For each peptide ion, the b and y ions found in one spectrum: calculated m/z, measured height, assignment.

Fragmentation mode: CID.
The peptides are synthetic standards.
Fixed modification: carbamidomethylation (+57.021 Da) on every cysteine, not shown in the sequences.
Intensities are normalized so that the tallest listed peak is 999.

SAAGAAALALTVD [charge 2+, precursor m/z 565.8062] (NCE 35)
[230.114, 8] b(3)
[233.113, 120] y(2)
[287.135, 24] b(4)
[334.161, 224] y(3)
[358.172, 144] b(5)
[429.209, 130] b(6)
[447.245, 275] y(4)
[500.246, 999] b(7)
[518.282, 739] y(5)
[613.330, 501] b(8)
[631.366, 257] y(6)
[684.367, 339] b(9)
[702.403, 91] y(7)
[773.440, 308] y(8)
[797.452, 522] b(10)
[844.477, 12] y(9)
[898.499, 213] b(11)
[901.499, 65] y(10)
[972.536, 17] y(11)
[997.568, 133] b(12)

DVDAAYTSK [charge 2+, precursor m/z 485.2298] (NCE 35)
[147.113, 2] y(1)
[215.103, 245] b(2)
[234.145, 16] y(2)
[285.150, 1] y(5)²⁺
[320.669, 1] y(6)²⁺
[330.130, 87] b(3)
[335.193, 46] y(3)
[378.182, 9] y(7)²⁺
[401.167, 81] b(4)
[427.716, 11] y(8)²⁺
[472.204, 88] b(5)
[498.256, 137] y(4)
[569.293, 159] y(5)
[635.267, 34] b(6)
[640.330, 149] y(6)
[736.315, 19] b(7)
[755.357, 999] y(7)
[823.347, 12] b(8)
[854.425, 1] y(8)

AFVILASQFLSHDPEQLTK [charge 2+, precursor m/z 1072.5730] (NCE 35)
[318.181, 16] b(3)
[361.245, 25] y(3)
[431.265, 48] b(4)
[489.303, 66] y(4)
[544.349, 39] b(5)
[584.304, 14] y(10)²⁺
[615.386, 56] b(6)
[618.346, 19] y(5)
[702.419, 34] b(7)
[715.377, 789] b(13)²⁺
[715.398, 789] y(6)
[763.904, 29] b(14)²⁺
[765.383, 33] y(13)²⁺
[800.902, 45] y(14)²⁺
[828.425, 33] b(15)²⁺
[830.425, 182] y(7)
[830.477, 182] b(8)
[857.444, 67] y(15)²⁺
[892.454, 53] b(16)²⁺
[913.986, 112] y(16)²⁺
[948.996, 96] b(17)²⁺
[963.520, 93] y(17)²⁺
[967.484, 161] y(8)
[977.545, 137] b(9)
[999.520, 121] b(18)²⁺
[1054.516, 724] y(9)
[1090.630, 59] b(10)
[1167.600, 168] y(10)
[1177.662, 33] b(11)
[1314.669, 301] y(11)
[1314.720, 301] b(12)
[1429.747, 999] b(13)
[1442.727, 54] y(12)
[1526.800, 12] b(14)
[1529.759, 213] y(13)
[1600.797, 145] y(14)
[1655.843, 112] b(15)
[1713.881, 63] y(15)
[1783.901, 78] b(16)
[1826.965, 7] y(16)
[1896.985, 64] b(17)
[1926.033, 6] y(17)
[1998.033, 18] b(18)

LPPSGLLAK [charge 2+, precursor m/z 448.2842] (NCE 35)
[147.113, 3] y(1)
[211.144, 239] b(2)
[218.150, 2] y(2)
[308.197, 5] b(3)
[331.234, 2] y(3)
[343.216, 106] y(7)²⁺
[391.742, 603] y(8)²⁺
[395.229, 4] b(4)
[444.318, 1] y(4)
[501.340, 11] y(5)
[565.334, 2] b(6)
[588.372, 15] y(6)
[678.419, 3] b(7)
[685.424, 999] y(7)
[749.456, 8] b(8)
[782.477, 24] y(8)

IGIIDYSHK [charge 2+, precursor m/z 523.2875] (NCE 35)
[147.113, 1] y(1)
[171.113, 35] b(2)
[284.172, 298] y(2)
[284.197, 298] b(3)
[325.151, 1] y(5)²⁺
[371.204, 75] y(3)
[381.693, 61] y(6)²⁺
[397.281, 64] b(4)
[438.235, 526] y(7)²⁺
[450.235, 1] b(8)²⁺
[466.745, 707] y(8)²⁺
[512.308, 134] b(5)
[534.267, 242] y(4)
[649.294, 740] y(5)
[675.371, 18] b(6)
[762.378, 999] y(6)
[762.403, 999] b(7)
[875.462, 138] y(7)
[899.462, 92] b(8)
[932.484, 221] y(8)

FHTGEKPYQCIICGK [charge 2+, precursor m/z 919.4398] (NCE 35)
[285.135, 199] b(2)
[364.165, 249] y(3)
[386.182, 106] b(3)
[399.201, 8] b(7)²⁺
[443.204, 18] b(4)
[477.249, 166] y(4)
[480.732, 1] b(8)²⁺
[521.246, 7] y(8)²⁺
[569.773, 8] y(9)²⁺
[572.246, 226] b(5)
[590.333, 47] y(5)
[624.777, 41] b(10)²⁺
[681.319, 76] b(11)²⁺
[698.342, 22] y(11)²⁺
[700.341, 261] b(6)
[726.852, 35] y(12)²⁺
[737.861, 95] b(12)²⁺
[750.364, 133] y(6)
[777.376, 593] y(13)²⁺
[797.394, 18] b(7)
[817.876, 164] b(13)²⁺
[845.906, 92] y(14)²⁺
[846.387, 261] b(14)²⁺
[878.422, 110] y(7)
[960.457, 58] b(8)
[1041.486, 32] y(8)
[1088.516, 93] b(9)
[1138.538, 999] y(9)
[1248.547, 67] b(10)
[1266.633, 231] y(10)
[1361.631, 180] b(11)
[1395.676, 35] y(11)
[1452.697, 247] y(12)
[1474.715, 293] b(12)
[1553.745, 177] y(13)
[1634.745, 28] b(13)
[1691.767, 5] b(14)

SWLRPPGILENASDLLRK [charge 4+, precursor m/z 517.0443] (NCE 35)
[147.113, 1] y(1)
[177.132, 2] y(4)³⁺
[208.653, 3] y(3)²⁺
[215.475, 5] y(5)³⁺
[244.485, 7] y(6)³⁺
[265.195, 16] y(4)²⁺
[268.164, 2] y(7)³⁺
[272.156, 11] b(4)²⁺
[274.119, 711] b(2)
[303.214, 9] y(2)
[306.179, 4] y(8)³⁺
[320.682, 27] b(5)²⁺
[349.193, 4] y(9)³⁺
[366.224, 15] y(6)²⁺
[369.208, 8] b(6)²⁺
[386.887, 93] y(10)³⁺
[387.203, 93] b(3)
[397.719, 15] b(7)²⁺
[416.298, 12] y(3)
[443.589, 11] y(12)³⁺
[454.261, 37] b(8)²⁺
[458.764, 45] y(8)²⁺
[508.291, 128] y(14)³⁺
[510.803, 41] b(9)²⁺
[523.285, 20] y(9)²⁺
[529.382, 17] y(4)
[543.304, 28] b(4)
[560.325, 999] y(15)³⁺
[575.324, 20] b(10)²⁺
[579.828, 87] y(10)²⁺
[598.019, 61] y(16)³⁺
[632.346, 29] b(11)²⁺
[636.370, 34] y(11)²⁺
[640.355, 24] b(17)³⁺
[640.357, 24] b(5)
[644.409, 67] y(5)
[660.046, 240] y(17)³⁺
[664.880, 42] y(12)²⁺
[667.864, 20] b(12)²⁺
[713.407, 22] y(13)²⁺
[731.441, 18] y(6)
[737.409, 5] b(6)
[761.933, 63] y(14)²⁺
[794.431, 17] b(7)
[802.478, 7] y(7)
[825.436, 4] b(15)²⁺
[839.984, 2] y(15)²⁺
[896.526, 1] y(16)²⁺
[907.515, 18] b(8)
[916.521, 4] y(8)
[1020.599, 2] b(9)
[1045.564, 1] y(9)
[1149.641, 1] b(10)
[1158.648, 1] y(10)
[1263.684, 3] b(11)
[1271.732, 1] y(11)

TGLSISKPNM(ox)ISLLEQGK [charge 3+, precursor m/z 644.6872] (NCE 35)
[204.134, 3] y(2)
[231.121, 1] y(4)²⁺
[272.160, 65] b(3)
[332.193, 19] y(3)
[344.205, 6] y(6)²⁺
[359.193, 52] b(4)
[444.263, 31] y(8)²⁺
[449.753, 1] b(9)²⁺
[461.235, 72] y(4)
[472.277, 79] b(5)
[517.781, 16] y(9)²⁺
[523.271, 84] b(10)²⁺
[559.309, 37] b(6)
[574.320, 106] y(5)
[623.329, 165] y(11)²⁺
[679.871, 38] b(13)²⁺
[687.376, 213] y(12)²⁺
[687.404, 213] y(6)
[730.893, 691] y(13)²⁺
[736.413, 55] b(14)²⁺
[774.436, 208] y(7)
[784.456, 5] b(8)
[787.435, 384] y(14)²⁺
[800.934, 33] b(15)²⁺
[830.951, 999] y(15)²⁺
[864.964, 28] b(16)²⁺
[887.493, 167] y(16)²⁺
[887.520, 167] y(8)
[893.474, 19] b(17)²⁺
[1034.555, 3] y(9)
[1045.535, 12] b(10)
[1158.619, 4] b(11)
[1245.651, 9] y(11)

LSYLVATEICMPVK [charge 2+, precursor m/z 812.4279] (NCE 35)
[246.181, 69] y(2)
[343.234, 284] y(3)
[364.187, 85] b(3)
[474.274, 444] y(4)
[477.271, 301] b(4)
[489.243, 47] y(8)²⁺
[524.762, 98] y(9)²⁺
[574.296, 269] y(10)²⁺
[576.339, 543] b(5)
[630.838, 275] y(11)²⁺
[634.305, 693] y(5)
[647.376, 703] b(6)
[712.370, 509] y(12)²⁺
[747.389, 875] y(6)
[748.424, 999] b(7)
[876.432, 684] y(7)
[877.467, 377] b(8)
[977.479, 769] y(8)
[990.551, 416] b(9)
[1048.517, 902] y(9)
[1147.585, 490] y(10)
[1150.581, 528] b(10)
[1260.669, 154] y(11)
[1281.622, 592] b(11)
[1378.675, 103] b(12)
[1423.732, 10] y(12)
[1477.743, 428] b(13)

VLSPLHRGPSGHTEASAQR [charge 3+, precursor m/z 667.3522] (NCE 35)
[213.160, 35] b(2)
[231.127, 9] y(4)²⁺
[266.646, 1] y(5)²⁺
[300.192, 36] b(3)
[303.178, 7] y(2)
[324.197, 18] b(6)²⁺
[331.167, 4] y(6)²⁺
[374.215, 17] y(3)
[381.691, 18] y(7)²⁺
[397.245, 9] b(4)
[402.248, 1] b(7)²⁺
[430.759, 18] b(8)²⁺
[450.220, 47] y(8)²⁺
[461.247, 38] y(4)
[479.285, 38] b(9)²⁺
[510.329, 24] b(5)
[522.247, 13] y(10)²⁺
[522.801, 56] b(10)²⁺
[532.284, 99] y(5)
[551.312, 36] b(11)²⁺
[599.284, 99] y(12)²⁺
[619.841, 183] b(12)²⁺
[647.388, 217] b(6)
[661.326, 346] y(6)
[677.335, 108] y(13)²⁺
[734.886, 97] b(14)²⁺
[745.864, 214] y(14)²⁺
[762.374, 229] y(7)
[770.405, 36] b(15)²⁺
[802.406, 105] y(15)²⁺
[803.489, 55] b(7)
[813.921, 17] b(16)²⁺
[849.440, 45] b(17)²⁺
[850.932, 737] y(16)²⁺
[860.510, 33] b(8)
[894.448, 999] y(17)²⁺
[899.433, 55] y(8)
[913.469, 75] b(18)²⁺
[950.990, 43] y(18)²⁺
[956.454, 24] y(9)
[957.563, 22] b(9)
[1043.486, 4] y(10)
[1044.595, 8] b(10)
[1101.616, 34] b(11)
[1197.561, 11] y(12)
[1238.675, 3] b(12)
[1353.662, 3] y(13)

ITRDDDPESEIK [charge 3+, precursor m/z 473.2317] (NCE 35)
[147.113, 18] y(1)
[186.124, 1] b(3)²⁺
[195.123, 2] y(3)²⁺
[215.139, 21] b(2)
[238.639, 4] y(4)²⁺
[243.637, 10] b(4)²⁺
[260.197, 155] y(2)
[301.151, 28] b(5)²⁺
[303.161, 3] y(5)²⁺
[351.687, 999] y(6)²⁺
[358.664, 676] b(6)²⁺
[371.240, 18] b(3)
[389.239, 20] y(3)
[407.190, 66] b(7)²⁺
[409.201, 37] y(7)²⁺
[466.714, 336] y(8)²⁺
[471.712, 3] b(8)²⁺
[476.271, 13] y(4)
[486.267, 4] b(4)
[515.228, 31] b(9)²⁺
[524.227, 6] y(9)²⁺
[579.749, 116] b(10)²⁺
[601.294, 37] b(5)
[602.278, 226] y(10)²⁺
[605.314, 104] y(5)
[636.291, 22] b(11)²⁺
[652.802, 377] y(11)²⁺
[702.367, 414] y(6)
[716.321, 493] b(6)
[813.374, 9] b(7)
[817.394, 16] y(7)
[932.421, 3] y(8)
[942.416, 8] b(8)
[1029.448, 2] b(9)
[1047.448, 1] y(9)
[1158.491, 8] b(10)

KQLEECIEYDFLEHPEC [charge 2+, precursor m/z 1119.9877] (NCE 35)
[370.245, 38] b(3)
[405.144, 587] y(3)
[499.287, 81] b(4)
[523.716, 10] y(8)²⁺
[542.203, 256] y(4)
[597.279, 18] b(9)²⁺
[605.248, 7] y(9)²⁺
[628.330, 110] b(5)
[671.245, 156] y(5)
[726.311, 11] y(11)²⁺
[728.327, 38] b(11)²⁺
[784.329, 323] y(6)
[788.361, 104] b(6)
[806.326, 80] y(12)²⁺
[849.390, 35] b(13)²⁺
[870.848, 16] y(13)²⁺
[901.445, 368] b(7)
[917.919, 682] b(14)²⁺
[931.398, 849] y(7)
[935.369, 79] y(14)²⁺
[966.446, 119] b(15)²⁺
[991.911, 34] y(15)²⁺
[1030.487, 999] b(8)
[1030.967, 999] b(16)²⁺
[1046.425, 628] y(8)
[1055.940, 94] y(16)²⁺
[1193.551, 295] b(9)
[1209.488, 648] y(9)
[1308.578, 726] b(10)
[1338.531, 611] y(10)
[1451.615, 234] y(11)
[1455.646, 244] b(11)
[1568.730, 293] b(12)
[1611.645, 249] y(12)
[1697.773, 633] b(13)
[1740.688, 205] y(13)
[1834.832, 927] b(14)
[1869.731, 111] y(14)
[1931.884, 3] b(15)
[1982.815, 156] y(15)